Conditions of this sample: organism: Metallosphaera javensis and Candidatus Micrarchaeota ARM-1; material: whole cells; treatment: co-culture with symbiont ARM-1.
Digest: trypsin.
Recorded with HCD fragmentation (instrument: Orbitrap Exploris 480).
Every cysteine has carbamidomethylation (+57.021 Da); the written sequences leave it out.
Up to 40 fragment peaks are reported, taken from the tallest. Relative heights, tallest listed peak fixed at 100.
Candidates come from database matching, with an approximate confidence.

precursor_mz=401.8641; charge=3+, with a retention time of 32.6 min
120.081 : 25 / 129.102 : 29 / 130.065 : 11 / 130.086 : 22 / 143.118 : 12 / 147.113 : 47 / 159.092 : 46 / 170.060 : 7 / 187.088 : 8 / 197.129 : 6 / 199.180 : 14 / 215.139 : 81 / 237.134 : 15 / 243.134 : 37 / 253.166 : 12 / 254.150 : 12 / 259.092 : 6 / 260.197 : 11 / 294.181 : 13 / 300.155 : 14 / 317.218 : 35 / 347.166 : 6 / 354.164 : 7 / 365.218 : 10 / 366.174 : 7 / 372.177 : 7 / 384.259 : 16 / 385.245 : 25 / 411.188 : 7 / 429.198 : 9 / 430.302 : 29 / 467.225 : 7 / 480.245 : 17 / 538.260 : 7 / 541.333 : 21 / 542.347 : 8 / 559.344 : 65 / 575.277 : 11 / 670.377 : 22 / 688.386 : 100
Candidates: {"VHETAWDAFK": 0.99}
Molecular formula: C56H78N14O16
Calculated mass: 1202.5720 Da
Precursor mass error: -1.3 ppm
Bonds covered: 8 of 9
Neutral mass: 1202.570 Da
Labelled peaks: 120.081 [immonium F], 129.102 [y1-H2O], 130.086 [y1-NH3], 147.113 [y1], 159.092 [immonium W], 237.134 [b2], 294.181 [y2], 365.218 [y3], 366.174 [b3], 467.225 [b4], 480.245 [y4], 538.260 [b5]